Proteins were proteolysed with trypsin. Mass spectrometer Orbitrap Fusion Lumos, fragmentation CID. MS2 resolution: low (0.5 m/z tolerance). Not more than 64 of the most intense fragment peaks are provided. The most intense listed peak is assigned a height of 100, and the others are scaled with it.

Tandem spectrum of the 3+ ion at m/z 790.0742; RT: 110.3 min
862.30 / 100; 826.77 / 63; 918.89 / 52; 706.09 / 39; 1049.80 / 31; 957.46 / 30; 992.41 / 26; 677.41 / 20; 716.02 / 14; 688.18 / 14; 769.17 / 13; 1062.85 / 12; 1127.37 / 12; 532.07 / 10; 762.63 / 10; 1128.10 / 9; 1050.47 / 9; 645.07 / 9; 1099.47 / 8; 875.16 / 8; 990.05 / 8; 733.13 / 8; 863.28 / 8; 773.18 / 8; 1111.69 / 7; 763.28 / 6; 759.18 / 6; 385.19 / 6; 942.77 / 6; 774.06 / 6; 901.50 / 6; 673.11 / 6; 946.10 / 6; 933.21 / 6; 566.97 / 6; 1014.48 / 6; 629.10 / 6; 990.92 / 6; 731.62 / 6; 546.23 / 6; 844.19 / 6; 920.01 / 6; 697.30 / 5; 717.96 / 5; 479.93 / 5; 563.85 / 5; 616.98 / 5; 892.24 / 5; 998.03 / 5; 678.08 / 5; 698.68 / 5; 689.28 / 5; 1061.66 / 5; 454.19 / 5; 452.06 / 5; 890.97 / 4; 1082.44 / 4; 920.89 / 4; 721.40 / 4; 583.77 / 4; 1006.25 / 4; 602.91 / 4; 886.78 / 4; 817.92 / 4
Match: LGVDFLAAGIGNIHGPYPENWK
Confidence in the match: high, 99%
Chemical formula: C111H162N28O30
Calculated mass: 2367.2012 Da
Precursor mass error: -0.2 ppm
Matched intensity: 66%
Bond coverage: 13 of 21
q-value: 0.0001
Residues whose order the peaks leave open: A8-G9, N12-I13, H14-G15, P16-Y17, P18-K22
Peak annotations: 532.07 b5, 645.07 b6, 673.11 y5, 677.41 y11^2, 688.18 a7, 706.09 y12^2, 716.02 b7, 762.63 y13^2, 769.17 b8-H2O, 826.77 y15^2, 844.19 b9, 862.30 y16^2, 918.89 y17^2, 933.21 y7, 957.46 b10, 992.41 y18^2, 1014.48 b11, 1049.80 y19^2, 1099.47 y20^2, 1127.37 y9, 1128.10 y21^2